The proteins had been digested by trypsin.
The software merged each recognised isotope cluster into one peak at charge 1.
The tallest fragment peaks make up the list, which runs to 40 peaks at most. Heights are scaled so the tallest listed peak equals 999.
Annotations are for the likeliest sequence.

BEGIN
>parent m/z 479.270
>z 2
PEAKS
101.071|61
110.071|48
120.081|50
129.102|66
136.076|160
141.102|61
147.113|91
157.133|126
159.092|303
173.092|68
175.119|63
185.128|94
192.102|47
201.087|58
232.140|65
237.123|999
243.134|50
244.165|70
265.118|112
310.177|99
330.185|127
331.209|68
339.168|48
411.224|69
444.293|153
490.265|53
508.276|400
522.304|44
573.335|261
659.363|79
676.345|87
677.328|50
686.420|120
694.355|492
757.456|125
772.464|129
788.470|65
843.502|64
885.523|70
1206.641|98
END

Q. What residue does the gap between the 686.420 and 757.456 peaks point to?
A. The step is 71.036; alanine (A) has residue mass 71.037 and matches it.

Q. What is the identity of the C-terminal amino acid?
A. R, that is, arginine.

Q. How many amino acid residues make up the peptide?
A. 9 amino acid residues.

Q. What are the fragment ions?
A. a2 = 173.092 | y1 = 175.119 | b2 = 201.087 | y2 = 232.140 | y3 = 331.209 | y4 = 444.293 | y5 = 573.335 | y6 = 686.420 | y7 = 757.456

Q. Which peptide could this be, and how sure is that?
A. EAALELVGR
Posterior probability: 0.99

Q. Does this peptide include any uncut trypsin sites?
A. Zero.

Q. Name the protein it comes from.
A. Sister chromatid cohesion protein (LOC104210534, A0A1U7V691, Nicotiana sylvestris), residues 884 to 892 (shared; other genes: 2).

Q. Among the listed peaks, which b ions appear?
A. b2.

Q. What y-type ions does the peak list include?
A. y1, y2, y3, y4, y5, y6 and y7.